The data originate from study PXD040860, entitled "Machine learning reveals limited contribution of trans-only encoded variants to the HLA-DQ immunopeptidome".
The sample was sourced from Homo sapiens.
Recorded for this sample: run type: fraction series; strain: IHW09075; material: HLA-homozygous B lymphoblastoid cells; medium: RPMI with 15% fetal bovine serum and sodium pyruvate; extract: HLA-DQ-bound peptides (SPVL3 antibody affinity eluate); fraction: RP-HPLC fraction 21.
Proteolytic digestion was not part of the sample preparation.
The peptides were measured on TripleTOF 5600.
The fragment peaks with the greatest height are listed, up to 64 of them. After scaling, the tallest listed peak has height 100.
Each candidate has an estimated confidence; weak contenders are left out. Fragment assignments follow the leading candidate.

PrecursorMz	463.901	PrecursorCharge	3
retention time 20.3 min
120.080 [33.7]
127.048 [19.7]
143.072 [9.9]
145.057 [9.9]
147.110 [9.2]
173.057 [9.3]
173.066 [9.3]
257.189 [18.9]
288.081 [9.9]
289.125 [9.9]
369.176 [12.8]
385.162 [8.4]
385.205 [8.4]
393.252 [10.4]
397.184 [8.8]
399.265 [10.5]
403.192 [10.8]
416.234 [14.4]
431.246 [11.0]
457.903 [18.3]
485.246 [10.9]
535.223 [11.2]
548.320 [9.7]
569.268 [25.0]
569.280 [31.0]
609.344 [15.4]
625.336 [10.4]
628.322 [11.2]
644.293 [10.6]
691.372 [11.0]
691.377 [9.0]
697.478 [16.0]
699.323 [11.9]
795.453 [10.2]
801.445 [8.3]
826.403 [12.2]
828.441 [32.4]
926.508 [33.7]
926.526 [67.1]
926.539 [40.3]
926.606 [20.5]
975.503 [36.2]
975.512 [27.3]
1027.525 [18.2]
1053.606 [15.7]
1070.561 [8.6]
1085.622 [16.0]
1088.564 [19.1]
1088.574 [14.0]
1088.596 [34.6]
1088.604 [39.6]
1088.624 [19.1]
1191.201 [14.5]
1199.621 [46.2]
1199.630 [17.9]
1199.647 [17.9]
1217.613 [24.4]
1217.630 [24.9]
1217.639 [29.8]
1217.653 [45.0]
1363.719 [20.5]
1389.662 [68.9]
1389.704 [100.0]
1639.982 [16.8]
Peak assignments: Imm-F = 120.080 | a2 = 145.057 | y1 = 147.110 | b2 = 173.057 | b4-H2O = 397.184 | precursor-H2O+++ = 457.903 | y6 = 691.377 | b6 = 699.323 | y7 = 828.441 | y8 = 975.512 | y9-H2O = 1070.561 | y9 = 1088.596 | y10-H2O = 1199.621 | y10 = 1217.639 | precursor = 1389.704
Best match: GDEIFHVDMAKK
Match probability: 0.99
Alternative assignments: -
Formula: C61H96N16O19S
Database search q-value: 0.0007